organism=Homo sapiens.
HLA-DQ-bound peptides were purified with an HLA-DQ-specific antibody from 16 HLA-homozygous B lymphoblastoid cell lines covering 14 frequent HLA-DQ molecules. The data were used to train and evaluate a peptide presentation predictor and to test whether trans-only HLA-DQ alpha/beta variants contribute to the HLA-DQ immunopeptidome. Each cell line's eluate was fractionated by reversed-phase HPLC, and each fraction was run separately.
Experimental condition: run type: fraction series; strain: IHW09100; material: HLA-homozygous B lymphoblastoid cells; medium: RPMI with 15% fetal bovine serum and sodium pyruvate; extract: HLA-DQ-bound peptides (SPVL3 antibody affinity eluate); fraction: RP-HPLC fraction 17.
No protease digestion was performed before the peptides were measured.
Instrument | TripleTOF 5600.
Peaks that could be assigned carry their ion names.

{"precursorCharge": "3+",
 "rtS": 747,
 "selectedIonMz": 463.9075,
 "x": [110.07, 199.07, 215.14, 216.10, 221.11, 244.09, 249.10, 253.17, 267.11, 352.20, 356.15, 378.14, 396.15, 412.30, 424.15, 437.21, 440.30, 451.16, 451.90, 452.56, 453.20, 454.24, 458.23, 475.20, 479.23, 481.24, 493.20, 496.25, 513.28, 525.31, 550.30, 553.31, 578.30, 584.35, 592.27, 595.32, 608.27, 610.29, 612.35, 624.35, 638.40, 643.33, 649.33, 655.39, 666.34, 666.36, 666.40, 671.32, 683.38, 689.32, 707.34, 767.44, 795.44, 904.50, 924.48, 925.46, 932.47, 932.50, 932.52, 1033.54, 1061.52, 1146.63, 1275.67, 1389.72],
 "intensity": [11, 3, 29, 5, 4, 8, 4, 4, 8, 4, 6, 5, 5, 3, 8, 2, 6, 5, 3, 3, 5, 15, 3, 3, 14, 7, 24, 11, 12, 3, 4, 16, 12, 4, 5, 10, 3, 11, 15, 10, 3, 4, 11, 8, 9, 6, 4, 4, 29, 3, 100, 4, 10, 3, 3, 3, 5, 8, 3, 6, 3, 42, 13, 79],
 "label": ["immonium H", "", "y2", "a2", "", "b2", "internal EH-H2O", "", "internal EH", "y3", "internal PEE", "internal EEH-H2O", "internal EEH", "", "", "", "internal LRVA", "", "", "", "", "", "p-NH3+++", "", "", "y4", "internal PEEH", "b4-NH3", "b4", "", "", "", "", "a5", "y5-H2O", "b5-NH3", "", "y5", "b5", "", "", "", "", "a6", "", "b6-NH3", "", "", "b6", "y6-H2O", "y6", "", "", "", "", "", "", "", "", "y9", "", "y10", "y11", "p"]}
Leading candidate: NELRVAPEEHPV
Reliability: confident
Monoisotopic mass: 1388.7048 Da
Precursor mass error: -3.0 ppm
Bonds covered: 10 of 11